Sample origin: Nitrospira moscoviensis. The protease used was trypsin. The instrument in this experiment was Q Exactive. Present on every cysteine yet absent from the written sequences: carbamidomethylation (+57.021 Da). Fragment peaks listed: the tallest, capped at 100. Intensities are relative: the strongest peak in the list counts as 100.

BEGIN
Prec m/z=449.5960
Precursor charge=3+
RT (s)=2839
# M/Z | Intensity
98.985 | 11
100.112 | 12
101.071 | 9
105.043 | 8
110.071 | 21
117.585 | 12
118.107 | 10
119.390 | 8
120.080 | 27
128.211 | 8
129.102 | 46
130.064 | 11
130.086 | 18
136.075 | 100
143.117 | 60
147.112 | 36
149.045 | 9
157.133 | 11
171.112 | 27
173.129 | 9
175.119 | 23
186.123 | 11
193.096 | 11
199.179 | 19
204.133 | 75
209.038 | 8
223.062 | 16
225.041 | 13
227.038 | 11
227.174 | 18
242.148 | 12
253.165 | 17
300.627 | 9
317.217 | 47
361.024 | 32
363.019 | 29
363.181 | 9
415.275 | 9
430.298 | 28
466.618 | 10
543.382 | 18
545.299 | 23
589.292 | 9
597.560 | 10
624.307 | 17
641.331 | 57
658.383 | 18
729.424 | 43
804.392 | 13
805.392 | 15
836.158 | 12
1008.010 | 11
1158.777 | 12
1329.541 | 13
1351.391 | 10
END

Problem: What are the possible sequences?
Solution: LRQQDYLLLGK
Probability: 99%

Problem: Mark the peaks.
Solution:
* 101.07 = imm. Q
* 129.10 = y1-H2O
* 130.09 = y1-NH3
* 136.08 = imm. Y
* 147.11 = y1
* 186.12 = y2-H2O
* 204.13 = y2
* 253.17 = b2-NH3
* 317.22 = y3
* 430.30 = y4
* 543.38 = y5
* 624.31 = b5-NH3
* 641.33 = b5
* 804.39 = b6

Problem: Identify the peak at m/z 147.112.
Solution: That's y1 at m/z 147.112, in other words the last residue (K), charge 1+.

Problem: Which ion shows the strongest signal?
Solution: m/z 136.075: imm. Y, the immonium ion of tyrosine.